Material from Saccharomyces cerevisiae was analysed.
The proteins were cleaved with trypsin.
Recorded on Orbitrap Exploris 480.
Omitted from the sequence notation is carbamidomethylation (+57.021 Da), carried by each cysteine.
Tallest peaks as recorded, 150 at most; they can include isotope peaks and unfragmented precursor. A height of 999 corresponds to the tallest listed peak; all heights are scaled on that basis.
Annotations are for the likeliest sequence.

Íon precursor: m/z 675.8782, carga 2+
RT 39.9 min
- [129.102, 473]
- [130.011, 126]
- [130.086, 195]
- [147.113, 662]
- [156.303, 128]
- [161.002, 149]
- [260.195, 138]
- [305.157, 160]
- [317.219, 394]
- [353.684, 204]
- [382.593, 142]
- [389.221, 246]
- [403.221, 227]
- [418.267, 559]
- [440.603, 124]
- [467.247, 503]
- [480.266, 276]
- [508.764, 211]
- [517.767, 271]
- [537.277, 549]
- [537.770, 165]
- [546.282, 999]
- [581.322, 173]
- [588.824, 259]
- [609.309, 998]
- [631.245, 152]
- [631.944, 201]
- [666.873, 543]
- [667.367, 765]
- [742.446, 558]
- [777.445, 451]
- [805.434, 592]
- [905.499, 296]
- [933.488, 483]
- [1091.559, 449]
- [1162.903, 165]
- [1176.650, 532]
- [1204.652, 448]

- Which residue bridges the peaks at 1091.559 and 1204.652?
  Gap: 113.093 | Match: leucine or isoleucine (L/I) | Residue mass: 113.084

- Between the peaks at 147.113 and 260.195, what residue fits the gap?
  The residue mass of leucine or isoleucine (L/I) is 113.084, which matches the gap of 113.082.

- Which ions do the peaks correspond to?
  y1 at 147.113 | y2 at 260.195 | y3 at 317.219 | y4 at 418.267 | y7 at 742.446 | b4 at 480.266 | b5 at 609.309 | b6^2+ at 353.684 | b7 at 805.434 | b7^2+ at 403.221 | b8 at 933.488 | b8^2+ at 467.247 | b9^2+ at 517.767 | b10 at 1091.559 | b10^2+ at 546.282 | b11 at 1204.652 | y1-H2O at 129.102 | y1-NH3 at 130.086 | y11-H2O at 1176.650 | y11-H2O^2+ at 588.824 | b9-H2O^2+ at 508.764 | b10-H2O^2+ at 537.277 | b10-NH3^2+ at 537.770 | a8 at 905.499 | p-H2O^2+ at 666.873 | p-NH3^2+ at 667.367

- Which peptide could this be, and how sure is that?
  {"RSVHEPVQTGLK": 0.99}

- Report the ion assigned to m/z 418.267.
  m/z 418.267 is identified as y4, representing the last 4 residues (TGLK), charge 1+.

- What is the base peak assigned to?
  The ion at m/z 546.282 is b10^2+, corresponding to the first 10 residues (RSVHEPVQTG), charge 2+.